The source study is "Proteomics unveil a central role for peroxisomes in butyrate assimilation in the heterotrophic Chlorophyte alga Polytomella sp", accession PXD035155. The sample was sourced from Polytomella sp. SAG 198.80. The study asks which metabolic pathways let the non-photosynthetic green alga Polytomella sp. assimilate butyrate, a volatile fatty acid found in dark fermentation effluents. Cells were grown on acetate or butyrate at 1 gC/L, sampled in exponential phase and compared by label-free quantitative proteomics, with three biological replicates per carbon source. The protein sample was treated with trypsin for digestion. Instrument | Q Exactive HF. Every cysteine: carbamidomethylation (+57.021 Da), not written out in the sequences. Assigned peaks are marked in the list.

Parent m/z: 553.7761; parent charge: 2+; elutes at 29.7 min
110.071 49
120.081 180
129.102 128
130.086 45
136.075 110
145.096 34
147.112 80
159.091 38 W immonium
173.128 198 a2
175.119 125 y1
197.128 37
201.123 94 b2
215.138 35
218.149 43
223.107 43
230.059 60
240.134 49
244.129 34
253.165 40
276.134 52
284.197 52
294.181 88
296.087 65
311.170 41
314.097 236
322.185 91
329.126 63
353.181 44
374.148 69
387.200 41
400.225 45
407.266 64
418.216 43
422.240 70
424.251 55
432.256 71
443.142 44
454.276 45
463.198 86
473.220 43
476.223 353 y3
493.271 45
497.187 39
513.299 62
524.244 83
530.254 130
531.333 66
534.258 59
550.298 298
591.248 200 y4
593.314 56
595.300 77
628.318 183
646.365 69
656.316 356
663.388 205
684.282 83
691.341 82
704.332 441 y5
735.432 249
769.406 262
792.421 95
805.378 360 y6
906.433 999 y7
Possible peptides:
- SLTTLDWDR [99%]
Modified residues: none
Molecular formula: C48H75N13O17
Monoisotopic mass: 1105.5404 Da
Error: -2.5 ppm
Cleavages seen: 6 of 8
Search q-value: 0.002
Source protein: MPN domain-containing protein (PPAR00522_LOCUS19707, A0A7S0VJF4)
Position in protein: 1205-1213
Order not shown by the fragments: S1-L2, W7-D8